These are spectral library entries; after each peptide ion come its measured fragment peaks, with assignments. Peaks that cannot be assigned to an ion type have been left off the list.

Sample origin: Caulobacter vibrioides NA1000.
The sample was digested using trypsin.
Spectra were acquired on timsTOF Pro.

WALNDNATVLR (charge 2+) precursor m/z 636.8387
<peaks>
#1 (1272.669,100) prec
#2 (902.470,55) y8
#3 (1015.556,44) y9
#4 (1086.590,33) y10
#5 (673.401,23) y6
#6 (488.323,17) y4
#7 (788.423,11) y7
#8 (998.516,9) y9-NH3
#9 (258.120,7) b2
#10 (583.254,6) b5-NH3
#11 (885.439,6) y8-NH3
#12 (508.283,6) y9++
#13 (387.270,4) y3
#14 (714.316,4) b6
#15 (468.225,4) b4-NH3
#16 (559.363,4) y5
#17 (600.285,4) b5
</peaks>
P(correct): 99%

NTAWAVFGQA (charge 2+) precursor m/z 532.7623
<peaks>
#1 (544.247,100) b5
#2 (287.135,75) b3
#3 (473.215,72) b4
#4 (643.317,70) b6
#5 (626.292,60) b6-NH3
#6 (405.178,54) y4-NH3
#7 (422.204,36) y4
#8 (849.427,34) y8
#9 (432.227,32) VFGQ internal
#10 (216.097,30) b2
#11 (527.218,24) b5-NH3
#12 (526.248,23) b5-H2O
#13 (773.363,22) b7-NH3
#14 (258.108,20) y3-NH3
#15 (456.187,20) b4-NH3
</peaks>
P(correct): 98%